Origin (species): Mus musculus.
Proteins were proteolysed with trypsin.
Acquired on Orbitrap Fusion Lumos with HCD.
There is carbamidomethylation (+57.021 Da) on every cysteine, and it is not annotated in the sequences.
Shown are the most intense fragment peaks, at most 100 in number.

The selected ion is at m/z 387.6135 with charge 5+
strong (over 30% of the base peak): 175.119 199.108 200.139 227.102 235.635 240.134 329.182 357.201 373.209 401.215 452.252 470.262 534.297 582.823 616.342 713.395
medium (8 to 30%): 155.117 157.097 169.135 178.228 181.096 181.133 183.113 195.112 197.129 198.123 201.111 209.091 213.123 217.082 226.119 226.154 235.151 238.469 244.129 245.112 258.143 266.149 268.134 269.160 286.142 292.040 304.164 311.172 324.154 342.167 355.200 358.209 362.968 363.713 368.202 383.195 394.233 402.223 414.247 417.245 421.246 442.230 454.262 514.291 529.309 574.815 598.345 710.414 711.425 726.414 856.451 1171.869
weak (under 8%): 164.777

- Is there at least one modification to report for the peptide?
  None to report.

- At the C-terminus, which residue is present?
  That is arginine (R).

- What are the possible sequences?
  * AKEPSEKPPEKPSKPER: 99%

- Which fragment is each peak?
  [(175.119, "y1"), (183.113, "b2-NH3"), (195.112, "PP internal"), (199.108, "EP-CO internal"), (200.139, "b2"), (201.111, "y3++"), (209.091, "EP-H2O internal"), (217.082, "SE internal"), (226.154, "KP internal"), (227.102, "EP internal"), (238.469, "y6+++"), (240.134, "KE-H2O internal"), (258.143, "KE internal"), (304.164, "y2"), (311.172, "b3-H2O"), (324.154, "PPE internal"), (329.182, "b3"), (355.200, "KEP internal"), (357.201, "y6++"), (401.215, "y3"), (421.246, "y7++"), (442.230, "KEPS internal"), (452.252, "EKPP internal"), (529.309, "y4"), (534.297, "y9++"), (582.823, "y10++"), (616.342, "y5"), (713.395, "y6")]